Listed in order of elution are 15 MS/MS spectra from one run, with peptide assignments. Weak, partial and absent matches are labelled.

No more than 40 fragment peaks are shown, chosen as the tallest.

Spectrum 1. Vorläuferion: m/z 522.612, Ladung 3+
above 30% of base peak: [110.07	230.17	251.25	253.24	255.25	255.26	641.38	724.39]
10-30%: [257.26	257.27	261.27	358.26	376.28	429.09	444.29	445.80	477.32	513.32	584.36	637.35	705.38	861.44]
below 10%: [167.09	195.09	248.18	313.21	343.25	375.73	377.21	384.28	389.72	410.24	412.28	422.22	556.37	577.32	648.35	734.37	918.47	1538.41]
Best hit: (tmt)-M(ox)VTAGHSC(cam)TK(tmt)
Est. probability: 99%
Alternative assignments: n/a
Modified residues: a TMT 6/10/11-plex tag on the N-terminus, oxidation on M1, carbamidomethylation on C8 and a TMT 6/10/11-plex tag on K10
Fragment ions:
110.07 Imm-H
230.17 whole tag
358.26 y1-H2O
376.28 y1
377.21 b1
412.28 b2-CH4SO
422.22 y5-H2O++
477.32 y2
513.32 b3-CH4SO
577.32 b3
584.36 b4-CH4SO
637.35 y3
641.38 b5-CH4SO
648.35 b4
705.38 b5
724.39 y4
861.44 y5
918.47 y6

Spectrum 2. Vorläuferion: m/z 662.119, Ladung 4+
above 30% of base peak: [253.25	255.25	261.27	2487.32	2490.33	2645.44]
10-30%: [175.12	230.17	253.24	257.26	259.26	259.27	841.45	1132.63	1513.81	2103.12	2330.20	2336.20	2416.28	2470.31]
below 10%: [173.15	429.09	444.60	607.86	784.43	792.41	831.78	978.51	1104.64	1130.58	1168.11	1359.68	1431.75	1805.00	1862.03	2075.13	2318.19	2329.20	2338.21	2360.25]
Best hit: unassigned

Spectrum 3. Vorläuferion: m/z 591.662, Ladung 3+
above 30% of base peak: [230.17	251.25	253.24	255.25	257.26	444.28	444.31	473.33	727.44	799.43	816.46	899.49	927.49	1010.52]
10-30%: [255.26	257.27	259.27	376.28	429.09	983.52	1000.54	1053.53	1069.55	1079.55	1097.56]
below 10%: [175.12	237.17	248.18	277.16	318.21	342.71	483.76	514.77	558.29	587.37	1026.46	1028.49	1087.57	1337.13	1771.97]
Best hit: (tmt)-FIH(cam)DQTSANPK(tmt)
Est. probability: 70%
Alternative assignments: n/a
Fragment ions:
230.17 whole tag
237.17 y2++
342.71 b3++
376.28 y1
473.33 y2
514.77 b6++
558.29 b7++
587.37 y3
799.43 b4
899.49 a5
927.49 b5
1010.52 b6-H2O
1097.56 b7-H2O

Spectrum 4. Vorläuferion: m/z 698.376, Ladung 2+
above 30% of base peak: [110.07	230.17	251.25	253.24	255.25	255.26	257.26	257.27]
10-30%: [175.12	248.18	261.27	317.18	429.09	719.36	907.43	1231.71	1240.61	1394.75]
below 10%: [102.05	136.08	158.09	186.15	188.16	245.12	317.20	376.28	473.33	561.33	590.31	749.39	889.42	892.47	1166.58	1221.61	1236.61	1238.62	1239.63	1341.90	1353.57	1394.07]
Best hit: (tmt)-SWSETSILSR with an M+1 precursor
Est. probability: 85%
Alternative assignments: n/a
Modified residues: a TMT 6/10/11-plex tag on the N-terminus; Organism: Cyprinodon variegatus
Fragment ions:
102.05 Imm-E
158.09 y1-NH3
175.12 y1
230.17 whole tag
245.12 y2-NH3
317.20 b1
590.31 b3
719.36 b4
889.42 b6-H2O
892.47 y8
907.43 b6
1394.75 precursor

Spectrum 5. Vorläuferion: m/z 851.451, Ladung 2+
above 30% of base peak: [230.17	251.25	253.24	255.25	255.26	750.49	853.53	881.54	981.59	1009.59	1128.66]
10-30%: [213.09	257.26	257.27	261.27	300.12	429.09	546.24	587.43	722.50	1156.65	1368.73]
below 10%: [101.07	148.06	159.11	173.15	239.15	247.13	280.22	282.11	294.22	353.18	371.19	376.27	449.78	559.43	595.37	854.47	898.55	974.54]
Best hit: (tmt)-K(tmt)YMQFPN(deam)SVE
Est. probability: 90%
Alternative assignments: n/a
Modified residues: a TMT 6/10/11-plex tag on the N-terminus, a TMT 6/10/11-plex tag on K1 and deamidation on N7; Organism: Cyprinodon variegatus
Fragment ions:
101.07 Imm-Q
148.06 y1
213.09 int(PN(deam))
230.17 whole tag
247.13 y2
282.11 int(PN(deam)S-H2O)
300.12 int(PN(deam)S)
546.24 y5
559.43 a1
587.43 b1
722.50 a2
750.49 b2
853.53 a3
881.54 b3
981.59 a4
1009.59 b4
1128.66 a5
1156.65 b5
1368.73 b7

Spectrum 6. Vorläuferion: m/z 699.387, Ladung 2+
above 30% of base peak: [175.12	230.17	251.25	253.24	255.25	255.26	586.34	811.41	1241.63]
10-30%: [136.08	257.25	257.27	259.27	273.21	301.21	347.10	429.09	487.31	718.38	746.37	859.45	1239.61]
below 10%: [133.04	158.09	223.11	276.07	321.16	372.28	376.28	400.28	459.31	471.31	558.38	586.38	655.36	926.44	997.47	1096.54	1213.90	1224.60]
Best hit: (tmt)-AVADC(cam)LLSYR with an M+1 precursor
Est. probability: 90%
Alternative assignments: n/a
Modified residues: a TMT 6/10/11-plex tag on the N-terminus and carbamidomethylation on C5; Organism: Cyprinodon variegatus
Fragment ions:
133.04 Imm-C(cam)
136.08 Imm-Y
158.09 y1-NH3
175.12 y1
230.17 whole tag
273.21 a1
301.21 b1
321.16 y2-NH3
347.10 int(ADC(cam))
372.28 a2
400.28 b2
471.31 b3
586.34 b4
718.38 a5
746.37 b5
811.41 y6
859.45 b6
926.44 y7
997.47 y8
1096.54 y9

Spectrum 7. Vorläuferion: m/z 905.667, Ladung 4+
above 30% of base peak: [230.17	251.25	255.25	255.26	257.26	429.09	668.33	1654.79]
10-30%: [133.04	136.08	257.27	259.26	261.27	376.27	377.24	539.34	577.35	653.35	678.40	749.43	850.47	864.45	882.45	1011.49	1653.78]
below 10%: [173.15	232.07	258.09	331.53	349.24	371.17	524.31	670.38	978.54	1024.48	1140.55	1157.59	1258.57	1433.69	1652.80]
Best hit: (tmt)-HWDPVC(cam)AYN(deam)GMTYASPC(cam)LAGC(cam)QTATGSGK(tmt)
Est. probability: 90%
Alternative assignments: n/a
Modified residues: a TMT 6/10/11-plex tag on the N-terminus, carbamidomethylation on C6, deamidation on N9, carbamidomethylation on C17, carbamidomethylation on C21 and a TMT 6/10/11-plex tag on K29; Organism: Cyprinodon variegatus
Fragment ions:
133.04 Imm-C(cam)
136.08 Imm-Y
230.17 whole tag
371.17 int(PC(cam)L)
376.27 y1
577.35 y4
668.33 b3
678.40 y5
749.43 y6
850.47 y7
864.45 b5
978.54 y8
1024.48 b6
1258.57 b8

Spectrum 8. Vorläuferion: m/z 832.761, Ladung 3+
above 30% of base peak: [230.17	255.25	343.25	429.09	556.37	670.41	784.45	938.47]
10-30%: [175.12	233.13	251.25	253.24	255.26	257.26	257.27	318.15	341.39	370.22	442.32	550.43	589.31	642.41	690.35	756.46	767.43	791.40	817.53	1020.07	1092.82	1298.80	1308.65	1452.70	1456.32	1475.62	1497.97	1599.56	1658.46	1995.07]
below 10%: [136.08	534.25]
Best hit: (tmt)-LVNNNPYGN(deam)GTAIFTTNGATAR
Est. probability: 90%
Alternative assignments: n/a
Modified residues: a TMT 6/10/11-plex tag on the N-terminus and deamidation on N9; Organism: Cyprinodon variegatus
Fragment ions:
136.08 Imm-Y
175.12 y1
230.17 whole tag
318.15 int(PYG)
343.25 b1
442.32 b2
556.37 b3
589.31 y6
642.41 a4
670.41 b4
690.35 y7
756.46 a5
767.43 b5-NH3
784.45 b5
791.40 y8
938.47 y9
1452.70 y15

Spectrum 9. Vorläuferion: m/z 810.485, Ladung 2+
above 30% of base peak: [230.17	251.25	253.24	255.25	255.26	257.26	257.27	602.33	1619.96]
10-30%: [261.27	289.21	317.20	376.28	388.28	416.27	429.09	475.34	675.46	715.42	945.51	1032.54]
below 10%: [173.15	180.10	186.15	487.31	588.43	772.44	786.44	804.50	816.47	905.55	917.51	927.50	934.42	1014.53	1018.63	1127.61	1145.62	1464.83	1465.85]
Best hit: (tmt)-SVADLTESIVK(tmt)
Est. probability: 99%
Alternative assignments: n/a
Modified residues: a TMT 6/10/11-plex tag on the N-terminus and a TMT 6/10/11-plex tag on K11; Organism: Cyprinodon variegatus
Fragment ions:
230.17 whole tag
289.21 a1
317.20 b1
376.28 y1
388.28 a2
416.27 b2
475.34 y2
487.31 b3
588.43 y3
602.33 b4
675.46 y4
715.42 b5
804.50 y5
816.47 b6
905.55 y6
917.51 a7
927.50 b7-H2O
945.51 b7
1014.53 b8-H2O
1018.63 y7
1032.54 b8
1127.61 b9-H2O
1145.62 b9
1619.96 precursor

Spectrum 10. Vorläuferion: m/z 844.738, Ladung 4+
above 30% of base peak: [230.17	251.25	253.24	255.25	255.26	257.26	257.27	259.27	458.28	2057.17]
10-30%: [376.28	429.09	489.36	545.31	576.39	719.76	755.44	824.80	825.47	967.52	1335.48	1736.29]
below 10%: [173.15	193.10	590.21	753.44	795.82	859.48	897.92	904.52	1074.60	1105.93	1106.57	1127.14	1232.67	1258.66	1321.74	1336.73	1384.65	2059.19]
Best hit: (tmt)-LDSPLPDK(tmt)PYK(tmt)DVLSDAEQSLK(tmt) with an M+1 precursor
Est. probability: 90%
Alternative assignments: n/a
Modified residues: a TMT 6/10/11-plex tag on the N-terminus, a TMT 6/10/11-plex tag on K8, a TMT 6/10/11-plex tag on K11 and a TMT 6/10/11-plex tag on K22; Organism: Cyprinodon variegatus
Fragment ions:
230.17 whole tag
376.28 y1
458.28 b2
489.36 y2
545.31 b3
576.39 y3
755.44 b5
904.52 y6
967.52 b7
1106.57 y8
2057.17 b12

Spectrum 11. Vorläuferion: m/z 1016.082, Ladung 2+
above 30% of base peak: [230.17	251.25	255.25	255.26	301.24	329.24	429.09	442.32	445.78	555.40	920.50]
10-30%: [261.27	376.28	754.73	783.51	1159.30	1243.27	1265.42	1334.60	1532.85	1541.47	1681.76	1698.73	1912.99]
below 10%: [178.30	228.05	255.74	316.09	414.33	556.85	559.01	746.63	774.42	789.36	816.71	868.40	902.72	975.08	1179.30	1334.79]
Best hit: (tmt)-VILLDNVN(deam)GPNFEK(tmt)
Est. probability: 50%
Alternative assignments: n/a
Fragment ions:
230.17 whole tag
301.24 a1
329.24 b1
376.28 y1
414.33 a2
442.32 b2
555.40 b3
783.51 b5
920.50 y6

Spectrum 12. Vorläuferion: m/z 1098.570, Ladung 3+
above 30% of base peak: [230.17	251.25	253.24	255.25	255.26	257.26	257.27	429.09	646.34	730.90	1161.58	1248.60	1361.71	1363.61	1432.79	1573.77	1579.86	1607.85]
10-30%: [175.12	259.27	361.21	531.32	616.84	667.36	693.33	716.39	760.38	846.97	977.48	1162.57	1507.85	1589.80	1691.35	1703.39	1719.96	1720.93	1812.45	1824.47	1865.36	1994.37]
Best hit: (tmt)-MGLN(deam)NK(tmt)DEVFLPLDSPSGNITGTVC(cam)R
Est. probability: 95%
Alternative assignments: n/a
Modified residues: a TMT 6/10/11-plex tag on the N-terminus, deamidation on N4, a TMT 6/10/11-plex tag on K6 and carbamidomethylation on C25
Fragment ions:
175.12 y1
230.17 whole tag
361.21 b1
531.32 b3
616.84 b7++
646.34 b4
693.33 y6
730.90 b9++
760.38 b5
977.48 y9
1161.58 y11
1248.60 y12
1361.71 b8
1363.61 y13
1573.77 y15
1579.86 a10
1607.85 b10
1720.93 b11

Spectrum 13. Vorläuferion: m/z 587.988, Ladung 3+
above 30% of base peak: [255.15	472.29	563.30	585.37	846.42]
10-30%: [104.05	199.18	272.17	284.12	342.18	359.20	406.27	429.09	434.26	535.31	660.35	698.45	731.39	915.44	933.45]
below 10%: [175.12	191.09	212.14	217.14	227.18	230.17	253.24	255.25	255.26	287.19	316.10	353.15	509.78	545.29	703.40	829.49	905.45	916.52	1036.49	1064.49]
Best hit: (tmt)-GFEPADSMLLLSPR
Est. probability: 99%
Alternative assignments: n/a
Modified residues: a TMT 6/10/11-plex tag on the N-terminus; Organism: Cyprinodon variegatus
Fragment ions:
104.05 Imm-M
175.12 y1
199.18 int(LL-CO)
227.18 int(LL)
230.17 whole tag
255.15 y2-NH3
272.17 y2
284.12 int(PAD)
287.19 b1
342.18 y3-NH3
359.20 y3
406.27 a2
434.26 b2
472.29 y4
535.31 a3
545.29 b3-H2O
563.30 b3
585.37 y5
660.35 b4
698.45 y6
703.40 a5
731.39 b5
829.49 y7
846.42 b6
905.45 a7
915.44 b7-H2O
916.52 y8
933.45 b7
1064.49 b8

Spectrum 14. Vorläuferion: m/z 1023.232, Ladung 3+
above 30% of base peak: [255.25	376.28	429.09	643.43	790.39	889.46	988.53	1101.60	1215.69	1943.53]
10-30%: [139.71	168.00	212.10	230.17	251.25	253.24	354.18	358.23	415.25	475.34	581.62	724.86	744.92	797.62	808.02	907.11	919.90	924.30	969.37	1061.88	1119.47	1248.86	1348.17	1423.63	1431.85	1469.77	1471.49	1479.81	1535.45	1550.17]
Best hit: (tmt)-QGPYDVVLLPGGMPGAQNLAESPAVK(tmt) with an M+1 precursor
Est. probability: 90%
Alternative assignments: n/a
Modified residues: a TMT 6/10/11-plex tag on the N-terminus and a TMT 6/10/11-plex tag on K26; Organism: Cyprinodon variegatus
Fragment ions:
212.10 int(PGG)
230.17 whole tag
354.18 int(PGAQ)
358.23 b1
376.28 y1
415.25 b2
475.34 y2
643.43 y4
790.39 b5
889.46 b6
988.53 b7

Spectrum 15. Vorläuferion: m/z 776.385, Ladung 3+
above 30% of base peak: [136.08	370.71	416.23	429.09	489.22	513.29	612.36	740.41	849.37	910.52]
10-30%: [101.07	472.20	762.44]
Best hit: (tmt)-ADPVQVALYYESLC(cam)PGC(cam)R
Est. probability: 90%
Alternative assignments: n/a
Modified residues: a TMT 6/10/11-plex tag on the N-terminus, carbamidomethylation on C14 and carbamidomethylation on C17; Organism: Cyprinodon variegatus
Fragment ions:
101.07 Imm-Q
136.08 Imm-Y
416.23 b2
472.20 y4-NH3
489.22 y4
513.29 b3
612.36 b4
740.41 b5
849.37 y7
910.52 b7

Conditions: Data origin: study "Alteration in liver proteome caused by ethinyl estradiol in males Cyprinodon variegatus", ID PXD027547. Sample source (organism): Cyprinodon variegatus. The study asks how the synthetic estrogen ethinyl estradiol changes the liver proteome of adult male sheepshead minnow. Fish were exposed to 100 ng/L ethinyl estradiol or a DMSO solvent control for 7 days. Five pools per treatment, each of three fish, were labelled in one TMT10-plex set and split into 8 fractions. Experimental condition: run type: fraction series; material: liver; sex: male; TMT mix: 5 ethinyl estradiol 100 ng/L pools and 5 solvent control (DMSO) pools; time: 7 days exposure. Proteins were digested with trypsin. The peptides were measured on LTQ Orbitrap Elite.